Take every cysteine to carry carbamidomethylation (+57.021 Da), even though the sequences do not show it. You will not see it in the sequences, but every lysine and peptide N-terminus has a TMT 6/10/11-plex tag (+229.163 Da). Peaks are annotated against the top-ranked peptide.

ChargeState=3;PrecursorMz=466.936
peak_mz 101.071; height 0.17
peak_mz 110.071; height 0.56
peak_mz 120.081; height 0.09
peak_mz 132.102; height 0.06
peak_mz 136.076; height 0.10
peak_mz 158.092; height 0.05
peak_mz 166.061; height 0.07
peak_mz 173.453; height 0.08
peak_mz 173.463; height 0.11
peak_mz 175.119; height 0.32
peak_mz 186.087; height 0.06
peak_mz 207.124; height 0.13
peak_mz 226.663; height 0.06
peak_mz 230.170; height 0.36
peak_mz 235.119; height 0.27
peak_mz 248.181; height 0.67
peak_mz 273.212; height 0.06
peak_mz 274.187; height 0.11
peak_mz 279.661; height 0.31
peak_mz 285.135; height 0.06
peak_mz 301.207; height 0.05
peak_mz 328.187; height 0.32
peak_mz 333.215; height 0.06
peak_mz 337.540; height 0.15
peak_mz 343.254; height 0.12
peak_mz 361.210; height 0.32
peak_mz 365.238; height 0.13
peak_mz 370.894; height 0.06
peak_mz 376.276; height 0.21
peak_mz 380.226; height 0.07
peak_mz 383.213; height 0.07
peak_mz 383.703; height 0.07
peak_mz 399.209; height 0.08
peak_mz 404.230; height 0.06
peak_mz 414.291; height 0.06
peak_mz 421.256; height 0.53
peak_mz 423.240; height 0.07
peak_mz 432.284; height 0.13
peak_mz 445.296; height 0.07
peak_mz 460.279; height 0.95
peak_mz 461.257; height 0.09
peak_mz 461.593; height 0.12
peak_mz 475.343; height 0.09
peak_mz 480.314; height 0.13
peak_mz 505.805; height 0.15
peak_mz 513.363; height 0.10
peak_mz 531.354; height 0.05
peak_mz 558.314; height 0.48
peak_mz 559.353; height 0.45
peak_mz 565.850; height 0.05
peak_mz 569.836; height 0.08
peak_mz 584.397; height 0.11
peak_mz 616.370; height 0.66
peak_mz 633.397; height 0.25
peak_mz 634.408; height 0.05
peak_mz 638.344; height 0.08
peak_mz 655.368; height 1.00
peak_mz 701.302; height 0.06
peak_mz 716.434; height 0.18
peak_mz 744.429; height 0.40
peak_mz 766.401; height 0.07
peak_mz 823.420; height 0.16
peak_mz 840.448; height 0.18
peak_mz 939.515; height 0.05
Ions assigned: 101.071 = imm(Q), 110.071 = imm(H), 120.081 = imm(F), 158.092 = y1-NH3, 175.119 = y1, 186.087 = int(GQ), 207.124 = int(PH-CO), 230.170 = whole tag, 235.119 = int(PH), 274.187 = y2, 279.661 = y4²⁺, 285.135 = int(HF), 328.187 = y5²⁺, 333.215 = a1, 361.210 = b1, 383.703 = y6-NH3²⁺, 404.230 = y3-NH3, 421.256 = y3, 432.284 = a2, 460.279 = b2, 461.257 = precursor-NH3³⁺, 461.593 = precursor-NH3³⁺+i, 531.354 = a3, 558.314 = y4, 559.353 = b3, 616.370 = b4, 638.344 = y5-NH3, 655.368 = y5, 716.434 = a5, 744.429 = b5, 766.401 = y6-NH3, 823.420 = y7-NH3, 840.448 = y7, 939.515 = y8
Assignment: MVVGQPHFVR
ID confidence: 99%
Next best: none close
Modified residues: only the fixed ones | Monoisotopic mass: 1397.7805 Da | Backbone bonds with an ion: 9 of 9 | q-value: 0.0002 | Measured neutral mass: 1397.786 Da | Order taken from the database: none

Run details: The specimen is from Homo sapiens. Experimental condition: material: sperm from semen; clinical group: normal. Enzyme used for proteolysis: trypsin. These are HCD spectra acquired on Orbitrap Fusion.